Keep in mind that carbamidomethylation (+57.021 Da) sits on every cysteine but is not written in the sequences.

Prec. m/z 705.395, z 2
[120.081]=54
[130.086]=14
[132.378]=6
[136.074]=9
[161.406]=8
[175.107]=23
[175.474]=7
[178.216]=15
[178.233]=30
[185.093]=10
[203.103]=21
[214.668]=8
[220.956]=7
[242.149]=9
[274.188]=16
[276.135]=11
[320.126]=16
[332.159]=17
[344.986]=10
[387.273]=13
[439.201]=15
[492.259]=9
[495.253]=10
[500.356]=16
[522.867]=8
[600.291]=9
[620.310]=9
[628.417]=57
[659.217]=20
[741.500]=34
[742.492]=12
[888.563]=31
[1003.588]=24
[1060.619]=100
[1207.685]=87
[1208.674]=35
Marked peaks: y2 +VR 274.188, y3 +L 387.273, y4 +L 500.356, y5 +Q 628.417, y6 +I 741.500, y7 +F 888.563, y8 +D 1003.588, y9 +G 1060.619, y10 +F 1207.685, b2 +TT 203.103, b2-H2O 185.093, b3-H2O 332.159, a2 175.107, IQ internal 242.149, FGD internal 320.126, imm(F) 120.081
Proposed peptide: TTFGDFIQLLVR (99%)
PTMs: none; Calculated mass: 1408.7715 Da; Matched intensity: 68%; Backbone bonds with an ion: 9 of 11; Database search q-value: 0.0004; Organism: Mus musculus; Peptide ends: one end was not made by the enzyme; Order not shown by the fragments: V11-R12

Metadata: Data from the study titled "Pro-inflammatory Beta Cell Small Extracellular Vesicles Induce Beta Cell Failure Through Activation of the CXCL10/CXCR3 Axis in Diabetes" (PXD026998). The sample is from Mus musculus. Peptides were generated by digestion with trypsin. Acquired on Orbitrap Fusion Lumos with HCD.